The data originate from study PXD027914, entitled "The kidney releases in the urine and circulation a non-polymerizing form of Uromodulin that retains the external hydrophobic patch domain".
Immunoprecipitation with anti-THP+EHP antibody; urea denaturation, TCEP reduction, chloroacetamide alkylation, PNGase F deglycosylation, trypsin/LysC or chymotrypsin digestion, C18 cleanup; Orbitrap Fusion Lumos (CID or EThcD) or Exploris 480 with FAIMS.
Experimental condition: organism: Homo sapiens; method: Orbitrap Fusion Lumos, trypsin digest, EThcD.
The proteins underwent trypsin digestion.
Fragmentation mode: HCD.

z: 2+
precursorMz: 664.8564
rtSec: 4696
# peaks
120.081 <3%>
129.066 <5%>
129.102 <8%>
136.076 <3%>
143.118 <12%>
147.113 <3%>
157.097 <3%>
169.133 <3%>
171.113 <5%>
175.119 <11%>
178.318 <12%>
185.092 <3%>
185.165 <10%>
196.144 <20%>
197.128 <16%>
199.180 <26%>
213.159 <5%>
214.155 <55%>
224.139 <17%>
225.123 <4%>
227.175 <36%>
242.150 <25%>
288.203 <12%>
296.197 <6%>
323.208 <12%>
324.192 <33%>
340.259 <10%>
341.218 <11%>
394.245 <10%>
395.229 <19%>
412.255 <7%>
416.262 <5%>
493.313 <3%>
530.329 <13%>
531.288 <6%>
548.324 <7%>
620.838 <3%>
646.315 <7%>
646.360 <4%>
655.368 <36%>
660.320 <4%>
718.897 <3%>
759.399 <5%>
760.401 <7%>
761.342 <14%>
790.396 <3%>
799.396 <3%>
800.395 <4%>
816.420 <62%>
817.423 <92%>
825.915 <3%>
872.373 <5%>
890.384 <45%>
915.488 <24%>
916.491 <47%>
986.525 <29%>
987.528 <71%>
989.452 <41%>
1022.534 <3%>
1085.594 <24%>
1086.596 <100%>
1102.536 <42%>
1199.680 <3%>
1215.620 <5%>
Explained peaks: 890.38 (y7), 1102.54 (y9), 989.45 (y8), 227.18 (b2), 199.18 (a2), 761.34 (y6), 175.12 (y1), 340.26 (b3), 646.32 (y5), 531.29 (y4), 1215.62 (y10), 872.37 (y7-18), 416.26 (y3)
Match: ILLVEDDDLQR, probability 98%
Modifications: none
Chemical formula: C57H97N15O21
Error: -0.1 ppm
Share of listed intensity explained: 22%
Backbone bonds with an ion: 9 of 10
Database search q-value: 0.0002
Neutral mass: 1327.698 Da
Probably mixed in: QIVAVGNDLELR [z=2] - 242.15 (b2), 288.20 (y2), 341.22 (b3), 412.26 (b4), 530.33 (y4), 759.40 (y6), 816.42 (y7), 915.49 (y8), 986.53 (y9), 1085.59 (y10)